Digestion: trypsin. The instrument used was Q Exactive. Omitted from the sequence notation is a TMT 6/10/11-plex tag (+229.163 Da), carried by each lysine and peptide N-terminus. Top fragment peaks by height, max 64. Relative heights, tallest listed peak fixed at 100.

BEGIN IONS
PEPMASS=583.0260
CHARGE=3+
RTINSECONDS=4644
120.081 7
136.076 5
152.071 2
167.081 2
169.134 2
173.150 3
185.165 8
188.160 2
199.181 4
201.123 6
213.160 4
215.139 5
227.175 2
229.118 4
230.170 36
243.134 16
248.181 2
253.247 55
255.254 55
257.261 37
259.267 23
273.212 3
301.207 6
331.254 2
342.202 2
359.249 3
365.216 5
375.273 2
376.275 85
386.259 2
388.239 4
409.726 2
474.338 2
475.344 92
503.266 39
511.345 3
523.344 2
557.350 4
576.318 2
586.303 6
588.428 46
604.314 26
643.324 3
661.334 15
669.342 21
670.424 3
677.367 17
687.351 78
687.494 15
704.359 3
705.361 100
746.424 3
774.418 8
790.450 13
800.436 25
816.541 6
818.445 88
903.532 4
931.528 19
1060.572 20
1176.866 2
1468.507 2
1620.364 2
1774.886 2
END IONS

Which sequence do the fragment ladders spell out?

The precursor sits at m/z 583.0260 with charge 3+, so the neutral mass is 1746.056 Da.

y ladder as read from the C-terminus, with water plus a proton (19.018) as the base:
y1 376.275: +357.257 = K(+229.16)
y2 475.344: +99.069 = V
y3 588.428: +113.084 = L/I
y4 687.494: +99.066 = V
y5 816.541: +129.047 = E
The whole peptide (MH+) lies 930.52 above the last y ion, matching a gap of unknown composition

The b series is read from the N-terminus and starts from a proton (1.007):
b1 301.207: +300.200 = A with the terminal +229.16
b2 388.239: +87.032 = S
b3 503.266: +115.027 = D
b4 604.314: +101.048 = T
b5 705.361: +101.047 = T
b6 818.445: +113.084 = L/I
b7 931.528: +113.083 = L/I
b8 1060.572: +129.044 = E

matched_peptide = ASDTTLLEVLVK; calculated_mass = 1746.054 Da. The ladders do not distinguish L from I.

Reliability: 99%
Peak identities: 185.165 = internal-VL-28; 199.181 = internal-LL-28; 201.123 = internal-EV-28; 213.160 = internal-VL; 215.139 = internal-TL; 227.175 = internal-LL; 229.118 = internal-EV; 230.170 = intact tag; 243.134 = internal-LE; 273.212 = a1; 301.207 = b1; 342.202 = internal-LEV; 359.249 = y1-17; 376.275 = y1; 388.239 = b2; 475.344 = y2; 503.266 = b3; 576.318 = a4; 586.303 = b4-18; 588.428 = y3; 604.314 = b4; 677.367 = a5; 687.351 = b5-18; 687.494 = y4; 705.361 = b5; 790.450 = a6; 800.436 = b6-18; 816.541 = y5; 818.445 = b6; 903.532 = a7; 931.528 = b7; 1060.572 = b8